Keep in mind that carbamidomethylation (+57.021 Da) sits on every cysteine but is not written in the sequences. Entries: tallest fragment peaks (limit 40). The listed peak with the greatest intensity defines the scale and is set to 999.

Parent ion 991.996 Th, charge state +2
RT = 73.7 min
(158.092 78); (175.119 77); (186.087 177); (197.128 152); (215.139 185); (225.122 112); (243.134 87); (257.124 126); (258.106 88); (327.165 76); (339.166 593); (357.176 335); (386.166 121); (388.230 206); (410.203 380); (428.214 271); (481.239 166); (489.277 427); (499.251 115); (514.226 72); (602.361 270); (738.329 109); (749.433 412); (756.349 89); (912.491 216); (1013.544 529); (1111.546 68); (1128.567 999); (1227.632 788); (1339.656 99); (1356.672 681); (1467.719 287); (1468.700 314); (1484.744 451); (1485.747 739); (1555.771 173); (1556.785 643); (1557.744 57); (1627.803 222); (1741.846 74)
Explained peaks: 175.119 (y1 +R) | 388.230 (y4 +GGV) | 489.277 (y5 +T) | 602.361 (y6 +I) | 749.433 (y7 +F) | 912.491 (y8 +Y) | 1013.544 (y9 +T) | 1128.567 (y10 +D) | 1227.632 (y11 +V) | 1356.672 (y12 +E) | 1484.744 (y13 +Q) | 1555.771 (y14 +A) | 243.134 (b2 +EI) | 357.176 (b3 +N) | 428.214 (b4 +A) | 499.251 (b5 +A) | 756.349 (b7 +QE) | 158.092 (y1-NH3) | 1111.546 (y10-NH3) | 1339.656 (y12-NH3) | 1467.719 (y13-NH3) | 225.122 (b2-H2O) | 339.166 (b3-H2O) | 410.203 (b4-H2O) | 481.239 (b5-H2O) | 215.139 (a2) | 186.087 (int NA) | 257.124 (int NAA) | 258.106 (int QE) | 1485.747 (y13 iso1)
ID: EINAAQEVDTYFITGGVR
Conf.: firm
Elemental formula: C87H135N23O30; Calculated monoisotopic mass: 1981.9745 Da; Matched intensity: 83%; Cleavages seen: 14 of 17

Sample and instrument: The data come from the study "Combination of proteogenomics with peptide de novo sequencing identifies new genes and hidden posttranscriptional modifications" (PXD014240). Taxonomy: Sordaria macrospora. The sample: strain: R19027 (wild type); genotype: wild type; genome: PRJNA391581; material: mycelium; time: 7 days; medium: BMM liquid medium; method: trypsin digestion, pH 8. The proteins were cleaved with trypsin.